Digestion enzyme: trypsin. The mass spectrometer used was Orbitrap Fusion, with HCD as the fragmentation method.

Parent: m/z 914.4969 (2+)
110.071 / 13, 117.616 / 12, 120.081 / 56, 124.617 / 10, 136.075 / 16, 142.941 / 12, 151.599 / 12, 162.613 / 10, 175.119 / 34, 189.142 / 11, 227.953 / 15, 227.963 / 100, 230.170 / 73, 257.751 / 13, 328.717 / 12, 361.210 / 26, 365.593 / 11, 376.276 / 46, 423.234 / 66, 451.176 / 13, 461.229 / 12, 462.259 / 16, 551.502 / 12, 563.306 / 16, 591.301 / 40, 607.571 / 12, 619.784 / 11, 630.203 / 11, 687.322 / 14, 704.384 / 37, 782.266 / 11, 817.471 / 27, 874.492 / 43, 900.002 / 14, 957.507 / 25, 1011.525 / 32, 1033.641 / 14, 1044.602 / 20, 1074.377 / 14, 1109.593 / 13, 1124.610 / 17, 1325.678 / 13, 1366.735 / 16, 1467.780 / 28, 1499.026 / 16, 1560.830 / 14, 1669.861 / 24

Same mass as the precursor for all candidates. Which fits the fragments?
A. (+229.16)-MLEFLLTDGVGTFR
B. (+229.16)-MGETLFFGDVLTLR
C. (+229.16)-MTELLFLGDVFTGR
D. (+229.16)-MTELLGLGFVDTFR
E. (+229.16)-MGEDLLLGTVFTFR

D, peptide (+229.16)-MTELLGLGFVDTFR.

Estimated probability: 99%
Assigned peaks: {"120.081": "immonium F", "175.119": "y1", "230.170": "intact tag", "361.210": "b1", "423.234": "y3", "462.259": "b2", "563.306": "a3", "591.301": "b3", "704.384": "b4", "817.471": "b5", "874.492": "b6", "1011.525": "y9", "1044.602": "b8", "1124.610": "y10", "1366.735": "y12", "1467.780": "y13"}